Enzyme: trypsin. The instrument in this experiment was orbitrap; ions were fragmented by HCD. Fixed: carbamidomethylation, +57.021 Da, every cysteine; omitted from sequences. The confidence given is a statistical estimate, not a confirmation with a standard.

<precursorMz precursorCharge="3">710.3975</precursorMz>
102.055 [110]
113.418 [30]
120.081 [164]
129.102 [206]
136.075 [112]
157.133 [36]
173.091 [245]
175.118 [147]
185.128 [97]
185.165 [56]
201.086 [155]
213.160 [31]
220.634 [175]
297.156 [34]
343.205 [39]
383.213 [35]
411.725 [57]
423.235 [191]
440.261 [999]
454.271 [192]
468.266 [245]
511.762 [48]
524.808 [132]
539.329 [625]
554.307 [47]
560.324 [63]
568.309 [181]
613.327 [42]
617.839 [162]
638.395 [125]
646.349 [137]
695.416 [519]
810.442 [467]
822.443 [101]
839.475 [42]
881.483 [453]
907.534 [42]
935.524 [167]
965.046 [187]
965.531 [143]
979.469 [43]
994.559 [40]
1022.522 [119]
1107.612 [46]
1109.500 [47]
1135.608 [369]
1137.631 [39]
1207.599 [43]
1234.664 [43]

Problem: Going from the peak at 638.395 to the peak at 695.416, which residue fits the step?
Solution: Here the gap is 57.021, a match for glycine (G) with its residue mass of 57.021.

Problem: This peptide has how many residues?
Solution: Its length is 21 residues.

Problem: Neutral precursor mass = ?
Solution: 2128.171 Da, i.e. (m/z − 1.00728) × 3.

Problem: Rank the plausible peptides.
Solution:
* AEPPVRDVTGLIADGVVPPAR (prob. 99%)

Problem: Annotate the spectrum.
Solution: Imm-E 102.055; internal IA-CO 157.133; a2 173.091; y1 175.118; internal IA 185.128; b2 201.086; y4 2+ 220.634; y3 343.205; y4-NH3 423.235; y4 440.261; b10 2+ 511.762; y5 539.329; b11 2+ 568.309; y6 638.395; y7 695.416; y8 810.442; y9 881.483; y19 2+ 965.046; y10 994.559; b10 1022.522; a11 1107.612; b11 1135.608

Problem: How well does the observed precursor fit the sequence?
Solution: Calculated m/z 710.3953 implies an error of +3.1 ppm.